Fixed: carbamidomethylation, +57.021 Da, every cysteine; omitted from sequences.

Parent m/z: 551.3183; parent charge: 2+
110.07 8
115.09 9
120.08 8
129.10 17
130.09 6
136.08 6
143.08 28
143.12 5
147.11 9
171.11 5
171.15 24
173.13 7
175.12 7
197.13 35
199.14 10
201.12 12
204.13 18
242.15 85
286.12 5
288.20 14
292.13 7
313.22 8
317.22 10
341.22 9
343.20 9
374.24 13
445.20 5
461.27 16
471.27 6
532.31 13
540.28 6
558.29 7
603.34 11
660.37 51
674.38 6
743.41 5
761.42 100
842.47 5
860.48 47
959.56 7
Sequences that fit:
  AAVVTGAASGIGK | 0.99
Formula: C47H84N14O16; Calculated monoisotopic mass: 1100.6190 Da; Explained intensity: 82%; Cleavages seen: 11 of 12; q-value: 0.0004; Observed mass: 1100.622 Da; Residues the ladder does not order: none
Peaks accounted for:
y1 +K 147.11
y2 +G 204.13
y3 +I 317.22
y4 +G 374.24
y5 +S 461.27
y6 +A 532.31
y7 +A 603.34
y8 +G 660.37
y9 +T 761.42
y10 +V 860.48
y11 +V 959.56
b2 +AA 143.08
b3 +V 242.15
b4 +V 341.22
y1-H2O 129.10
y1-NH3 130.09
y9-H2O 743.41
y10-H2O 842.47
y11-H2O²⁺ 471.27
a2 115.09
a4 313.22
int(AV-CO) 143.12
int(AV) 171.11
int(VV-CO) 171.15
int(VT-CO) 173.13
int(VV) 199.14
int(VT) 201.12

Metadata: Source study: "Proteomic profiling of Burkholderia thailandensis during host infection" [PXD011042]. Species listed for the study: Homo sapiens and Burkholderia thailandensis. The study applies BONCAT labelling (azidonorleucine incorporated through an engineered methionyl-tRNA synthetase, then biotin click chemistry and streptavidin enrichment) to Burkholderia thailandensis. It profiles the bacterial proteome during infection of A549 human lung epithelial cells and compares it with bacterial monoculture in LB. Input lysates and enriched eluates were analysed, with three biological replicates per condition for the quantitative comparison. Click reaction with biotin-alkyne and streptavidin enrichment; short SDS-PAGE lane cut into 10 bands, in-gel trypsin digestion; nanoLC C18 coupled to Q Exactive, data-dependent top-15, label-free spectral counting. Experimental condition: extract: total lysate (input); fraction: gel band 10. Protease used: trypsin. Measured on Q Exactive.